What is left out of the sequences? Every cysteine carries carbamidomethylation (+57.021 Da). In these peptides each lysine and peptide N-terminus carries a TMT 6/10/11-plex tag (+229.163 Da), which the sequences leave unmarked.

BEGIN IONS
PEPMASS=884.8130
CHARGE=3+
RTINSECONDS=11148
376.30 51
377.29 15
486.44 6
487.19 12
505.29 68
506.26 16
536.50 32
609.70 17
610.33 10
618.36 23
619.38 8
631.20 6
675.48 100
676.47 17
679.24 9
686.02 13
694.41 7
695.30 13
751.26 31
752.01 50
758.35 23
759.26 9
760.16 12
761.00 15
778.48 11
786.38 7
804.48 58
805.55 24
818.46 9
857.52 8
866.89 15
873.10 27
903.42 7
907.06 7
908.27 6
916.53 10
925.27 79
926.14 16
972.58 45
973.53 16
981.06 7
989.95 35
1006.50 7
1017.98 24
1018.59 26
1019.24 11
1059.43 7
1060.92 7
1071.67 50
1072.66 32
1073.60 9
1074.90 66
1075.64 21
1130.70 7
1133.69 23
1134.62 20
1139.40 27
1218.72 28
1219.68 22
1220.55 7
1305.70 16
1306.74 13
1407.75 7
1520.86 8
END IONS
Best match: GIQMVDVVFSTLDDVEGLEK
Posterior probability: 0.99
Modifications: only the fixed ones
Elemental formula: C112[13C]8H196N24[15N]2O38S
Monoisotopic mass: 2651.4134 Da
Mass error: +1.4 ppm
Explained intensity: 70%
Bonds covered: 13 of 19
Protein match: Citrate lyase alpha chain (PAPYR_9652, A0ABQ8U7X2)
Protein positions: 882-901
Observed mass: 2651.417 Da
Residues whose order the peaks leave open: G1-V5, D6-V7, T11-L12
Assigned peaks: 376.30 (y1), 377.29 (y1 13C), 505.29 (y2), 506.26 (y2 13C), 536.50 (b8++), 618.36 (y3), 619.38 (y3 13C), 675.48 (y4), 676.47 (y4 13C), 758.35 (b5), 759.26 (b5 13C), 804.48 (y5), 805.55 (y5 13C), 903.42 (y6), 925.27 (b15++), 972.58 (b7), 973.53 (b7 13C), 989.95 (b16++), 1017.98 (b17++), 1018.59 (y7), 1071.67 (b8), 1072.66 (b8 13C), 1074.90 (b18++), 1133.69 (y8), 1134.62 (y8 13C), 1139.40 (b19++), 1218.72 (b9), 1219.68 (b9 13C), 1305.70 (b10), 1306.74 (b10 13C)

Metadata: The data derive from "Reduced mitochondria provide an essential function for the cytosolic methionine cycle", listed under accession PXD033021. Organism of origin: Paratrimastix pyriformis. Conditions of this sample: material: cells; tmt channels: differential centrifugation subcellular fractions (LOPIT). Digestion enzyme: trypsin. Instrument and fragmentation method: Orbitrap Fusion, CID. Fragment m/z values are accurate only to about 0.5.